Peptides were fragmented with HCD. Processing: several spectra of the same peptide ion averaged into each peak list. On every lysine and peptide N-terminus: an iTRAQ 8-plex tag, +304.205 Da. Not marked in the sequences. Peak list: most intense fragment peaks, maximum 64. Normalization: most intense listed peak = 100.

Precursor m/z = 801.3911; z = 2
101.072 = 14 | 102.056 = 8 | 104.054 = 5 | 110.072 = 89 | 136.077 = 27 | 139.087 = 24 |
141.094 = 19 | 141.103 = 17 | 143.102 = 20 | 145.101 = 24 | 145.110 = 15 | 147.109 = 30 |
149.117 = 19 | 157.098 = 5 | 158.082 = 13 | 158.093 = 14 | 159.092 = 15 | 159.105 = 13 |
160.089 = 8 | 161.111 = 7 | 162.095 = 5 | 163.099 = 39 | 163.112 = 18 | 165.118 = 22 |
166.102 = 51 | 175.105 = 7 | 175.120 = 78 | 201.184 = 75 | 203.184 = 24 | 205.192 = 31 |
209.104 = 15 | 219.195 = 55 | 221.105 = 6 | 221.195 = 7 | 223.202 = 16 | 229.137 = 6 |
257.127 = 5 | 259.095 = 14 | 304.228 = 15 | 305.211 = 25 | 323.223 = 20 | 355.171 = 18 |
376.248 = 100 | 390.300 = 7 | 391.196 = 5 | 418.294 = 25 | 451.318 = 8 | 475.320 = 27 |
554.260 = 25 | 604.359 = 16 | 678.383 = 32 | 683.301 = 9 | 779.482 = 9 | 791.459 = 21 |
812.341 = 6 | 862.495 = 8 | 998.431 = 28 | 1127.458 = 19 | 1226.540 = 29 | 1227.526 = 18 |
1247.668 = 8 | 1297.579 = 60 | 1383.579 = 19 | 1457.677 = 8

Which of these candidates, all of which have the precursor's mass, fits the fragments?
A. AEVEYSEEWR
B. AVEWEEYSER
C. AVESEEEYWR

Option B.

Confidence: firm, 99%
Matched peaks: 102.056 is E immonium, 136.077 is Y immonium, 158.093 is y1-NH3, 159.092 is W immonium, 175.120 is y1, 305.211 is whole tag, 376.248 is b1, 391.196 is y3, 475.320 is b2, 554.260 is y4, 604.359 is b3, 683.301 is y5, 812.341 is y6, 998.431 is y7, 1127.458 is y8, 1226.540 is y9, 1227.526 is y9 isotope